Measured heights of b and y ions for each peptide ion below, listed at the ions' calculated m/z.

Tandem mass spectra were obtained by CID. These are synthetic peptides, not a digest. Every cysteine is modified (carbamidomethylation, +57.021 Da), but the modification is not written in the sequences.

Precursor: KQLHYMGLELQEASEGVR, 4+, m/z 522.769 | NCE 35
166.108 2 [y3++]
169.773 24 [b4+++]
175.119 84 [y1]
224.127 13 [b5+++]
230.629 23 [y4++]
254.156 25 [b4++]
257.161 24 [b2]
274.145 76 [y5++]
274.187 76 [y2]
309.664 18 [y6++]
331.209 326 [y3]
367.523 32 [b9+++]
370.245 38 [b3]
374.185 96 [y7++]
401.207 57 [b6++]
405.218 92 [b10+++]
438.215 116 [y8++]
447.904 450 [b11+++]
460.251 210 [y4]
486.260 85 [b8++]
490.919 819 [b12+++]
507.304 121 [b4]
514.598 999 [b13+++]
543.608 264 [b14+++]
547.283 440 [y5]
550.781 146 [b9++]
559.278 88 [y10++]
573.610 51 [y15+++]
586.622 74 [b15+++]
605.630 77 [b16+++]
607.324 212 [b10++]
611.305 66 [y16+++]
615.820 103 [y11++]
618.321 350 [y6]
638.652 102 [b17+++]
644.331 59 [y12++]
653.991 239 [y17+++]
670.367 124 [b5]
671.353 481 [b11++]
709.851 30 [y13++]
735.874 644 [b12++]
747.363 181 [y7]
771.393 163 [b13++]
791.383 20 [y14++]
801.408 44 [b6]
814.909 28 [b14++]
858.429 25 [b7]
875.422 34 [y8]
879.430 9 [b15++]
907.941 16 [b16++]
916.454 5 [y16++]
971.513 3 [b8]
980.483 3 [y17++]
988.506 3 [y9]
1213.640 2 [b10]

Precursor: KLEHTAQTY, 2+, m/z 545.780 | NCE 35
182.081 133 [y1]
283.129 163 [y2]
371.229 13 [b3]
404.719 100 [b7++]
411.187 36 [y3]
455.243 999 [b8++]
482.225 16 [y4]
508.288 234 [b4]
609.336 32 [b5]
680.373 41 [b6]
720.331 201 [y6]
808.431 201 [b7]
849.374 28 [y7]
909.479 34 [b8]
962.458 34 [y8]

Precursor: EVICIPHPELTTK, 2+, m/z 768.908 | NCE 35
229.118 13 [b2]
248.160 26 [y2]
342.202 30 [b3]
344.697 1 [y6++]
349.208 10 [y3]
413.227 9 [y7++]
425.218 7 [b7++]
461.753 16 [y8++]
462.292 24 [y4]
502.233 118 [b4]
518.295 15 [y9++]
538.266 7 [b9++]
591.335 10 [y5]
598.311 111 [y10++]
615.317 94 [b5]
645.332 28 [b11++]
654.853 263 [y11++]
688.388 167 [y6]
695.855 23 [b12++]
704.387 74 [y12++]
712.370 25 [b6]
825.446 39 [y7]
849.429 72 [b7]
922.499 999 [y8]
946.482 4 [b8]
1035.583 111 [y9]
1075.524 25 [b9]
1188.608 23 [b10]
1195.614 96 [y10]
1289.656 32 [b11]
1308.698 22 [y11]
1390.703 35 [b12]
1407.766 6 [y12]

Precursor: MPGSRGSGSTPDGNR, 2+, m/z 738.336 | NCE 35
229.101 4 [b2]
286.122 2 [b3]
289.162 3 [y2]
337.158 1 [b7++]
346.183 605 [y3]
365.669 1 [b8++]
373.154 4 [b4]
402.186 2 [y8++]
409.185 2 [b9++]
461.210 8 [y4]
474.212 2 [y10++]
508.235 1 [b11++]
529.255 42 [b5]
552.263 12 [y11++]
558.263 58 [y5]
565.748 5 [b12++]
586.277 17 [b6]
594.259 5 [b13++]
595.779 21 [y12++]
624.290 127 [y13++]
651.281 11 [b14++]
659.311 23 [y6]
672.816 42 [y14++]
673.309 42 [b7]
730.330 152 [b8]
746.343 10 [y7]
803.364 20 [y8]
817.362 16 [b9]
890.396 44 [y9]
918.410 68 [b10]
947.418 131 [y10]
1015.463 7 [b11]
1103.519 1 [y11]
1130.490 999 [b12]
1187.511 19 [b13]
1190.551 1 [y12]
1247.572 3 [y13]
1301.554 52 [b14]
1344.625 1 [y14]

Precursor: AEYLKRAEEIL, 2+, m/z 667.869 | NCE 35
201.087 61 [b2]
245.186 37 [y2]
303.168 1 [b5++]
364.150 237 [b3]
374.229 10 [y3]
381.219 15 [b6++]
416.737 12 [b7++]
429.756 12 [y7++]
477.234 56 [b4]
481.259 74 [b8++]
486.298 47 [y8++]
503.271 68 [y4]
545.780 350 [b9++]
567.830 586 [y9++]
574.308 5 [y5]
602.322 999 [b10++]
605.329 20 [b5]
632.351 62 [y10++]
730.409 189 [y6]
761.430 118 [b6]
832.468 64 [b7]
858.504 204 [y7]
961.510 152 [b8]
971.588 97 [y8]
1090.553 117 [b9]
1134.652 65 [y9]
1203.637 13 [b10]

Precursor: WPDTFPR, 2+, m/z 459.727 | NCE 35
175.119 83 [y1]
260.648 5 [y4++]
272.172 388 [y2]
284.139 140 [b2]
318.161 3 [y5++]
366.687 310 [y6++]
399.166 44 [b3]
419.240 293 [y3]
500.214 19 [b4]
520.288 695 [y4]
635.315 512 [y5]
647.282 22 [b5]
732.367 999 [y6]
744.335 30 [b6]

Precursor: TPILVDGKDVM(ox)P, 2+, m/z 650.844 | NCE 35
199.108 29 [b2]
263.106 72 [y2]
312.192 149 [b3]
362.174 27 [y3]
389.176 3 [y7++]
425.276 225 [b4]
438.710 10 [y8++]
470.261 7 [b9++]
477.201 11 [y4]
495.252 7 [y9++]
519.795 38 [b10++]
524.344 280 [b5]
551.794 59 [y10++]
593.313 999 [b11++]
600.321 77 [y11++]
605.296 40 [y5]
639.371 146 [b6]
662.318 284 [y6]
696.393 13 [b7]
777.345 414 [y7]
824.488 26 [b8]
876.413 475 [y8]
939.515 49 [b9]
989.497 213 [y9]
1038.583 297 [b10]
1102.581 58 [y10]
1185.618 413 [b11]
1199.634 2 [y11]

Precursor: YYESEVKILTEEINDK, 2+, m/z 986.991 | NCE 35
327.134 75 [b2]
376.183 124 [y3]
456.177 112 [b3]
481.245 3 [y8++]
489.267 191 [y4]
543.209 45 [b4]
563.295 28 [b9++]
613.819 3 [b10++]
618.309 278 [y5]
651.369 41 [y11++]
672.251 121 [b5]
678.340 3 [b11++]
715.891 19 [y12++]
742.861 20 [b12++]
747.352 230 [y6]
759.406 287 [y13++]
771.320 227 [b6]
799.403 33 [b13++]
823.928 287 [y14++]
848.400 672 [y7]
856.425 13 [b14++]
899.415 78 [b7]
905.459 182 [y15++]
913.938 53 [b15++]
961.484 999 [y8]
1012.499 483 [b8]
1074.568 821 [y9]
1125.583 458 [b9]
1202.663 804 [y10]
1226.630 126 [b10]
1301.731 487 [y11]
1355.673 182 [b11]
1430.774 117 [y12]
1484.716 161 [b12]
1517.806 148 [y13]
1597.800 140 [b13]
1646.848 69 [y14]
1711.843 73 [b14]
1809.912 17 [y15]
1826.870 184 [b15]

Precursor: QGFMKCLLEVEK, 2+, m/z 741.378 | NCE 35
276.155 194 [y2]
333.156 99 [b3]
375.224 399 [y3]
433.207 6 [b7++]
464.196 83 [b4]
504.266 331 [y4]
509.784 130 [y8++]
554.270 36 [b9++]
575.304 158 [y9++]
592.291 93 [b5]
603.804 28 [b10++]
617.350 291 [y5]
648.838 198 [y10++]
668.325 123 [b11++]
677.349 134 [y11++]
730.435 216 [y6]
752.322 18 [b6]
865.406 63 [b7]
890.465 999 [y7]
978.490 105 [b8]
1018.560 401 [y8]
1107.533 168 [b9]
1149.601 161 [y9]
1206.601 168 [b10]
1296.669 52 [y10]
1335.644 163 [b11]
1353.691 30 [y11]

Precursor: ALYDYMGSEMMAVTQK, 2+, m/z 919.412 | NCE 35
275.171 13 [y2]
348.192 13 [b3]
376.219 467 [y3]
463.219 73 [b4]
475.287 194 [y4]
512.744 2 [y9++]
541.254 2 [y10++]
546.325 250 [y5]
606.775 9 [y11++]
626.282 120 [b5]
677.365 205 [y6]
688.306 27 [y12++]
745.820 21 [y13++]
757.323 294 [b6]
808.406 277 [y7]
814.344 102 [b7]
827.352 198 [y14++]
901.376 213 [b8]
937.448 161 [y8]
1024.480 216 [y9]
1030.419 136 [b9]
1081.502 999 [y10]
1161.459 162 [b10]
1212.542 460 [y11]
1292.500 228 [b11]
1363.537 297 [b12]
1375.605 132 [y12]
1462.605 924 [b13]
1490.632 115 [y13]
1563.653 74 [b14]
1653.696 27 [y14]
1691.711 65 [b15]

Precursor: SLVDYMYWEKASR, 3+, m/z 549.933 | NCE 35
167.098 1 [y3++]
175.119 1 [y1]
201.123 70 [b2]
231.145 1 [y4++]
262.151 1 [y2]
295.666 1 [y5++]
300.192 22 [b3]
333.188 2 [y3]
388.706 9 [y6++]
415.219 10 [b4]
461.283 2 [y4]
470.238 20 [y7++]
535.758 20 [y8++]
578.282 6 [b5]
617.290 60 [y9++]
658.305 1 [b10++]
674.803 327 [y10++]
709.323 4 [b6]
724.337 999 [y11++]
737.340 1 [b12++]
776.405 1 [y6]
780.879 5 [y12++]
872.386 4 [b7]
939.468 1 [y7]
1058.465 1 [b8]
1070.509 1 [y8]
1187.508 1 [b9]

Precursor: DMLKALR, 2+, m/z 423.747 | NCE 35
175.119 85 [y1]
244.171 51 [y4++]
244.631 51 [b4++]
247.075 452 [b2]
288.203 115 [y2]
300.713 267 [y5++]
336.691 20 [b6++]
359.240 694 [y3]
360.159 246 [b3]
366.233 999 [y6++]
487.335 881 [y4]
488.254 286 [b4]
559.291 36 [b5]
600.419 621 [y5]
672.375 55 [b6]
731.460 3 [y6]